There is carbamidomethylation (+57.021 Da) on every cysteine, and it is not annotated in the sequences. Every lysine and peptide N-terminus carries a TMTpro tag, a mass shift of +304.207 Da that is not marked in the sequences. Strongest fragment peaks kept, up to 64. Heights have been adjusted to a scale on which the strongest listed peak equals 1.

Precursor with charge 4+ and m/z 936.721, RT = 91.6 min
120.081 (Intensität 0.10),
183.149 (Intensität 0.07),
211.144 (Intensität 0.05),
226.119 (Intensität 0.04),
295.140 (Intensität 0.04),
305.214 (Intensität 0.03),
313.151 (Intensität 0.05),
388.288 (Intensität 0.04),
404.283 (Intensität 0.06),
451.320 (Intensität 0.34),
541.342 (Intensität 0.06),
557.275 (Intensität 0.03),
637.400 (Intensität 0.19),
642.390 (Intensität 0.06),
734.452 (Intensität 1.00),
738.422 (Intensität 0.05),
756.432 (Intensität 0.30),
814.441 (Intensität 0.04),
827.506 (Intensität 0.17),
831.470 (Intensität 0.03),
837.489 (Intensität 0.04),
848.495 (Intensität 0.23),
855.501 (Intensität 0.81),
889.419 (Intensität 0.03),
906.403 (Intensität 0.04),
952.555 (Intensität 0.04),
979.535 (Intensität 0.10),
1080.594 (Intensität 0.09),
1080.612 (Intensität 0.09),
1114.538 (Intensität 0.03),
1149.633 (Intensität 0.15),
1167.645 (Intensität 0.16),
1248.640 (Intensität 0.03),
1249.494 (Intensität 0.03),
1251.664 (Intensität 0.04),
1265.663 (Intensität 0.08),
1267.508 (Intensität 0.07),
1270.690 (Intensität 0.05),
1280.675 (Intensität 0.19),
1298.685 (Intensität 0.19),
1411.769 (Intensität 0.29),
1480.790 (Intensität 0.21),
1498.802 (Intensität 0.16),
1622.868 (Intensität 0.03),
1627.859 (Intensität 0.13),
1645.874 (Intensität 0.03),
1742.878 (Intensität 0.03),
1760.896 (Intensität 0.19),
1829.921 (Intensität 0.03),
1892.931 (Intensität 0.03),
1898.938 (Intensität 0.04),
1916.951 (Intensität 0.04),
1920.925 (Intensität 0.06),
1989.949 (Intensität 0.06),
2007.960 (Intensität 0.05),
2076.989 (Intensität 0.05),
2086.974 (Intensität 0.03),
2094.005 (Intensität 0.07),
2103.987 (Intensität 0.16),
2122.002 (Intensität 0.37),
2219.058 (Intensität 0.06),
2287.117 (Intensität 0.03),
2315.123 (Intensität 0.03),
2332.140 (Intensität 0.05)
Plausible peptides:
- VHTNVPQSMLSFDCSNPLFGQTMNPWK - near certain, 99%
Formula: C154[13C]14H257N39[15N]4O47S3 | Matched intensity: 93% | Cleavages seen: 24 of 26 | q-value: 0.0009 | Organism: Rattus norvegicus | Neutral mass: 3742.855 Da | Order not fixed by the main ion series: G20-T22
Marked peaks:
120.081 (Intensität 0.10) "Imm-F",
183.149 (Intensität 0.07) "int(PL-CO)",
211.144 (Intensität 0.05) "int(PL)",
226.119 (Intensität 0.04) "int(PQ)",
295.140 (Intensität 0.04) "int(PQS-H2O)",
305.214 (Intensität 0.03) "tag ion",
313.151 (Intensität 0.05) "int(PQS)",
388.288 (Intensität 0.04) "?",
404.283 (Intensität 0.06) "b1",
451.320 (Intensität 0.34) "y1",
541.342 (Intensität 0.06) "b2",
557.275 (Intensität 0.03) "int(PQSML)",
637.400 (Intensität 0.19) "y2",
642.390 (Intensität 0.06) "b3",
734.452 (Intensität 1.00) "y3",
738.422 (Intensität 0.05) "b4-H2O",
756.432 (Intensität 0.30) "b4",
814.441 (Intensität 0.04) "b12-H2O++",
827.506 (Intensität 0.17) "a5",
831.470 (Intensität 0.03) "y4-NH3",
837.489 (Intensität 0.04) "b5-H2O",
848.495 (Intensität 0.23) "y4",
855.501 (Intensität 0.81) "b5",
889.419 (Intensität 0.03) "?",
906.403 (Intensität 0.04) "?",
952.555 (Intensität 0.04) "b6",
979.535 (Intensität 0.10) "y5",
1080.594 (Intensität 0.09) "?",
1080.612 (Intensität 0.09) "b7",
1114.538 (Intensität 0.03) "y16-H2O++",
1149.633 (Intensität 0.15) "b8-H2O",
1167.645 (Intensität 0.16) "b8",
1248.640 (Intensität 0.03) "y8-NH3",
1249.494 (Intensität 0.03) "?",
1251.664 (Intensität 0.04) "?",
1265.663 (Intensität 0.08) "y8",
1267.508 (Intensität 0.07) "?",
1270.690 (Intensität 0.05) "a9",
1280.675 (Intensität 0.19) "b9-H2O",
1298.685 (Intensität 0.19) "b9",
1411.769 (Intensität 0.29) "b10",
1480.790 (Intensität 0.21) "b11-H2O",
1498.802 (Intensität 0.16) "b11",
1622.868 (Intensität 0.03) "y11",
1627.859 (Intensität 0.13) "b12-H2O",
1645.874 (Intensität 0.03) "b12",
1742.878 (Intensität 0.03) "b13-H2O",
1760.896 (Intensität 0.19) "b13",
1829.921 (Intensität 0.03) "?",
1892.931 (Intensität 0.03) "a14",
1898.938 (Intensität 0.04) "?",
1916.951 (Intensität 0.04) "?",
1920.925 (Intensität 0.06) "b14",
1989.949 (Intensität 0.06) "b15-H2O",
2007.960 (Intensität 0.05) "b15",
2076.989 (Intensität 0.05) "?",
2086.974 (Intensität 0.03) "?",
2094.005 (Intensität 0.07) "a16",
2103.987 (Intensität 0.16) "b16-H2O",
2122.002 (Intensität 0.37) "b16",
2219.058 (Intensität 0.06) "b17",
2287.117 (Intensität 0.03) "?",
2315.123 (Intensität 0.03) "b18-NH3",
2332.140 (Intensität 0.05) "b18"

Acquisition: The sample analysed here came from Rattus norvegicus. Experimental condition: material: hippocampus; time: young adult (8 weeks old at start); tmt mix: ethanol gavage and water gavage rats; fraction: 16. Proteins were subjected to digestion with trypsin. The instrument used was Q Exactive HF.